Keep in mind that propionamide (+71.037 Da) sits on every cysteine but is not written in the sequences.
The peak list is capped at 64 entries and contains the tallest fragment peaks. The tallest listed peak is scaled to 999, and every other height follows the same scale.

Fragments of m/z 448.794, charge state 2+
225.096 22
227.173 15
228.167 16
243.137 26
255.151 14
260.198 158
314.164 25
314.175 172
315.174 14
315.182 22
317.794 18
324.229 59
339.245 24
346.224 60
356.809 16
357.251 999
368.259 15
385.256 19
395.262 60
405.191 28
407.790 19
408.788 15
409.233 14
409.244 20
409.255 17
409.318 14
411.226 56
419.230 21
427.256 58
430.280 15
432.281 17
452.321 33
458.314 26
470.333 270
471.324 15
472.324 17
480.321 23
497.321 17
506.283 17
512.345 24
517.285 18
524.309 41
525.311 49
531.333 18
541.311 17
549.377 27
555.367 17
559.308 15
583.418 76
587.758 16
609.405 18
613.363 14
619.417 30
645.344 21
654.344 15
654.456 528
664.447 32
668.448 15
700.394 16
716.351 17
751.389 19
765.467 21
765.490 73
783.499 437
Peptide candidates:
1. LEALLPLK - very strong
PTMs: none | Elemental formula: C43H77N9O11 | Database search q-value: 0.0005 | Protein: Fatty acid synthase (FASN, P49327) | Protein positions: 2384-2391 | Organism: Homo sapiens | Neutral mass: 895.573 Da | Termini: one end was not made by the enzyme
Annotated peaks: 243.14 [b2], 260.20 [y2], 314.18 [b3], 324.23 [int LLP], 357.25 [y3], 409.24 [b4-H2O], 427.26 [b4], 452.32 [y4-H2O], 470.33 [y4], 583.42 [y5], 654.46 [y6], 765.49 [y7-H2O], 783.50 [y7]

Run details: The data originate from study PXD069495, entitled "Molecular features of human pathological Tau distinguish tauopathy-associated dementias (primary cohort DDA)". The sample was prepared from Homo sapiens. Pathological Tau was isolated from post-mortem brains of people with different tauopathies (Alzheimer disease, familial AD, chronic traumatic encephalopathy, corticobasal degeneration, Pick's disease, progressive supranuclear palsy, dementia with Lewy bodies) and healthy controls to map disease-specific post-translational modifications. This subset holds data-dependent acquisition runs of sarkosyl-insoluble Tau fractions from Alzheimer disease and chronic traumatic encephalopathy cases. The sample: material: cerebral cortex; clinical group: chronic traumatic encephalopathy; extract: sarkosyl-insoluble fraction. Proteolysis was carried out with trypsin. Instrument: timsTOF Pro.